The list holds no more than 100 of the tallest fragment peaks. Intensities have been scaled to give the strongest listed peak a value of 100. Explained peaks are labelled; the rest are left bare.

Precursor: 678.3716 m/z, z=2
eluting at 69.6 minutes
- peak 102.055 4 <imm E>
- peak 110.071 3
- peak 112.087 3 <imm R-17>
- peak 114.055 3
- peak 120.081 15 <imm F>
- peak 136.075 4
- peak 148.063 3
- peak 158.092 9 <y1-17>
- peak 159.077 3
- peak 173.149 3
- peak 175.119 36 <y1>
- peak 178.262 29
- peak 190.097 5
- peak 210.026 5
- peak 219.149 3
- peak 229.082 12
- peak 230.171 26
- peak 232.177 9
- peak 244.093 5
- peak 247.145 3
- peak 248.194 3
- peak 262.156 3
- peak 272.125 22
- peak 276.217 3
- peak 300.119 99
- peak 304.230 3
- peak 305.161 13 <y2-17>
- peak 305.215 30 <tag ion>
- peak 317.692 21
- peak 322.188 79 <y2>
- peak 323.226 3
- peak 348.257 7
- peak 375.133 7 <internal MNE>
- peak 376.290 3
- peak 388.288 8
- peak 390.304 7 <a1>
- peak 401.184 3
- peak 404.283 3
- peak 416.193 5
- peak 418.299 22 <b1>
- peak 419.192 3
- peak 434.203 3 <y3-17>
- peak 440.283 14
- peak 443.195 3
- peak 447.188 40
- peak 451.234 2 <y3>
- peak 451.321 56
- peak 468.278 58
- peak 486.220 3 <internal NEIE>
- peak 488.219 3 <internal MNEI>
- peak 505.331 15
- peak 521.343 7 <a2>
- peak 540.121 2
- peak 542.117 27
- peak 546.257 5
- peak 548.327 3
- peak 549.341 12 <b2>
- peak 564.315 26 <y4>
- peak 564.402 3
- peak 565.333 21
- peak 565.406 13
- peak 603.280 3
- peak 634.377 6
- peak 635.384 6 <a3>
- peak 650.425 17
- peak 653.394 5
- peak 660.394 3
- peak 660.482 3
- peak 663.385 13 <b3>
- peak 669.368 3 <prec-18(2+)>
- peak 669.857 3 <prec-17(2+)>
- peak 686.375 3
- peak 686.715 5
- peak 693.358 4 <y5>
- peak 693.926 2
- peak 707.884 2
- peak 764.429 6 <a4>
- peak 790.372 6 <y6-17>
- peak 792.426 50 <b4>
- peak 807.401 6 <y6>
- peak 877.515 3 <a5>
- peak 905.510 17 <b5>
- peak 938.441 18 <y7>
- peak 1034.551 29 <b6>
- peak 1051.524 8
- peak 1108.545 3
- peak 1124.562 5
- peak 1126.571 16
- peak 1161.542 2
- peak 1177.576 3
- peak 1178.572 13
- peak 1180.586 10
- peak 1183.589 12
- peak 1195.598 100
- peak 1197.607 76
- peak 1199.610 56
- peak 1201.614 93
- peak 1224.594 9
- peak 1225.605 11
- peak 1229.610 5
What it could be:
1. [+304.2071]-LMNEIEFR, probability 99%
Formula: C54[13C]7H99N13[15N]2O17S
Calculated mass: 1354.7240 Da
Mass error: +3.5 ppm
Bonds covered: 7 of 7
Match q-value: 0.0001
Species: Mus musculus

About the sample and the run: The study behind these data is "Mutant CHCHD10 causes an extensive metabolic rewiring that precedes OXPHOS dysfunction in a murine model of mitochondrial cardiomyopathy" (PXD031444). The sample was prepared from Mus musculus. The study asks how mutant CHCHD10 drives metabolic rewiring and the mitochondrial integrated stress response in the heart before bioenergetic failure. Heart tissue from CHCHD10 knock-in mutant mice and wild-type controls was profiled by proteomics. Sample conditions: material: heart. The peptides come from proteins digested with trypsin. Measured on Orbitrap Fusion Lumos (HCD).